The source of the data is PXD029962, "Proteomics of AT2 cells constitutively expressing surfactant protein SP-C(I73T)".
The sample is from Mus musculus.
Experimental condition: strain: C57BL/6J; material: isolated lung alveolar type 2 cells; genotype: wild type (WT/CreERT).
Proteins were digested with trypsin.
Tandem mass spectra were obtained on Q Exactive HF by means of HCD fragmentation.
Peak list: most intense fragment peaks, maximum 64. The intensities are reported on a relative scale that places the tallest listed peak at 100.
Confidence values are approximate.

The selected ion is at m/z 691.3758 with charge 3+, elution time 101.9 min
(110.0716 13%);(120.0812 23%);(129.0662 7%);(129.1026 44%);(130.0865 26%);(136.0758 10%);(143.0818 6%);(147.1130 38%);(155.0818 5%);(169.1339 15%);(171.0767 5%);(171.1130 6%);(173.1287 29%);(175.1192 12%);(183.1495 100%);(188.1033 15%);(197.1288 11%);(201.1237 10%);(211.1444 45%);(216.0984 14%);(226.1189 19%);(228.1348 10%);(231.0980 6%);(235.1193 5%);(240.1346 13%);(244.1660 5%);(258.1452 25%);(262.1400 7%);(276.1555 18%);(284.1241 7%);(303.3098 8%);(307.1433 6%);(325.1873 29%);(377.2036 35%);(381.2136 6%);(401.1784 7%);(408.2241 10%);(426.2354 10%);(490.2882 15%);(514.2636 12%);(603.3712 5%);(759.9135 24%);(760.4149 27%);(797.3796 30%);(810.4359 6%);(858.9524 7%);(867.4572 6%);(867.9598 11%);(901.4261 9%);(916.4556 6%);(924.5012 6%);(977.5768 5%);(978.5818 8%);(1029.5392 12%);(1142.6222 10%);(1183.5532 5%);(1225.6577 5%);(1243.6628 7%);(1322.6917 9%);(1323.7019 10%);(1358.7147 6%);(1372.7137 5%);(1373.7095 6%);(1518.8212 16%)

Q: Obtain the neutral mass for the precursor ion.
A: Computed: 2071.106 Da. Method: (m/z − 1.00728) × 3.

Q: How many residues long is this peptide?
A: The peptide is 19 residues long.

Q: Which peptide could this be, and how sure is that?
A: GAPLNTPVTEDRFAILTEK (confident)

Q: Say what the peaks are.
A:
120.0812 immonium F
129.0662 b2
129.1026 y1-H2O
130.0865 y1-NH3
147.1130 y1
226.1189 b3
258.1452 y2-H2O
276.1555 y2
325.1873 int(PLN)
377.2036 y3
401.1784 int(EDR)
426.2354 int(PLNT)
490.2882 y4
603.3712 y5
759.9135 y13++
760.4149 y13++ M+1
810.4359 y14++
858.9524 y15-NH3++
867.4572 y15++
867.9598 y15++ M+1
977.5768 y8
1322.6917 y11
1323.7019 y11 M+1
1518.8212 y13

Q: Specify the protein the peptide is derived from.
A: Electron transfer flavoprotein-ubiquinone oxidoreductase, mitochondrial (Etfdh, Q921G7), residues 134 to 152.

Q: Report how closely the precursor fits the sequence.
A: The mass error is +5.1 ppm, as the calculated m/z is 691.3723.